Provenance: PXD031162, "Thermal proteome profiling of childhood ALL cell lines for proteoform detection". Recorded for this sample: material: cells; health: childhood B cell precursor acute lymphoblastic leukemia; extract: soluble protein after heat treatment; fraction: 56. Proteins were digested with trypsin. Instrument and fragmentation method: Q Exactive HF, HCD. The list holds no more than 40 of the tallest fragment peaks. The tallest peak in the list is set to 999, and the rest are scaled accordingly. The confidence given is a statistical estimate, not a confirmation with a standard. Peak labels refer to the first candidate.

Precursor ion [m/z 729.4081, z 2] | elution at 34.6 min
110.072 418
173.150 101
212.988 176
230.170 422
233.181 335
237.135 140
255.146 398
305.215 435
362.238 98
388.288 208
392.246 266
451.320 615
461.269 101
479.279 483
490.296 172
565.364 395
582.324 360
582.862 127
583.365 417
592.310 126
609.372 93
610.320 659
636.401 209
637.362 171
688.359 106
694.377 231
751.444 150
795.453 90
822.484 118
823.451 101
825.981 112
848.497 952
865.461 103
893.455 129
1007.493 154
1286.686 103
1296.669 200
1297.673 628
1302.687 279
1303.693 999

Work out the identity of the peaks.
451.320 → y1 +K[+304.2071]
565.364 → y2 +N
751.444 → y3 +W
848.497 → y4 +P
392.246 → b1 +[+304.2071]-S
479.279 → b2 +S
610.320 → b3 +M
893.455 → b5 +PW
1007.493 → b6 +N
461.269 → b2-H2O
592.310 → b3-H2O
582.324 → a3
865.461 → a5
305.215 → whole tag

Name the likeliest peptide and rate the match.
[+304.2071]-SSMPWNK[+304.2071]
Probability correct: 0.99

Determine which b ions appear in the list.
b1, b2, b3, b5 and b6.

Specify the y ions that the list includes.
y1, y2, y3 and y4.

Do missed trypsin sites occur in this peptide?
Missed cleavages: none.